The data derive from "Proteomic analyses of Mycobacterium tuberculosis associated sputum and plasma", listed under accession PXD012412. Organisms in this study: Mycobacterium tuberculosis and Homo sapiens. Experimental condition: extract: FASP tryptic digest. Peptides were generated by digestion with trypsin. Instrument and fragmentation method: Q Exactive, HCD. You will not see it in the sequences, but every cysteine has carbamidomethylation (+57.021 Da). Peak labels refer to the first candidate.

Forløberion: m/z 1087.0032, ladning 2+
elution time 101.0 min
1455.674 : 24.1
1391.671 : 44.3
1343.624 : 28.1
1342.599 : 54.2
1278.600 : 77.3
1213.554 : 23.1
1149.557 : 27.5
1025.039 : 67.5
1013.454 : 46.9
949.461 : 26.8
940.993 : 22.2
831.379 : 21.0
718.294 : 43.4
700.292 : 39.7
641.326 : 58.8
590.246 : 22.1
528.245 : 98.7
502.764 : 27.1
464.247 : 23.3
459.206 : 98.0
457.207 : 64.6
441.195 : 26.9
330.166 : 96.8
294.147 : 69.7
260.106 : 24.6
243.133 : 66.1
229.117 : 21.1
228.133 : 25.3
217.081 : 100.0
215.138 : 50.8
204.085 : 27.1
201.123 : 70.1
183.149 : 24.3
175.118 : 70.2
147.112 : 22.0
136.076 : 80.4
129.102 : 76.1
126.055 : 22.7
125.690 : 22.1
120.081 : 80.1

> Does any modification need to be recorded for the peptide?
Reportable modification: yes; oxidation on M17.

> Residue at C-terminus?
K (lysine).

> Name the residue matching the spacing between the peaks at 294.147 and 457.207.
The interval measures 163.060 and matches tyrosine (Y), residue mass 163.063.

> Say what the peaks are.
147.112 is y1; 294.147 is y2; 457.207 is y3; 528.245 is y4; 641.326 is y5; 1013.454 is y8; 1213.554 is y10; 1342.599 is y11; 1455.674 is y12; 217.081 is b2; 330.166 is b3; 459.206 is b4; 590.246 is b5; 718.294 is b6; 831.379 is b7; 129.102 is y1-H2O; 464.247 is y4-CH4SO; 949.461 is y8-CH4SO; 441.195 is b4-H2O; 700.292 is b6-H2O; 201.123 is internal-SL; 215.138 is internal-LE-CO; 228.133 is internal-LN; 229.117 is internal-DL; 243.133 is internal-LE; 260.106 is internal-MQ; 136.076 is imm Y

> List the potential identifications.
  TDLEMQIESLNEELAYM(ox)K - confident

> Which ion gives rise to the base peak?
mz=217.081; ion=b2; description=the first 2 residues (TD), charge 1+

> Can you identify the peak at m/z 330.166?
The ion b3 accounts for m/z 330.166: the first 3 residues (TDL), charge 1+.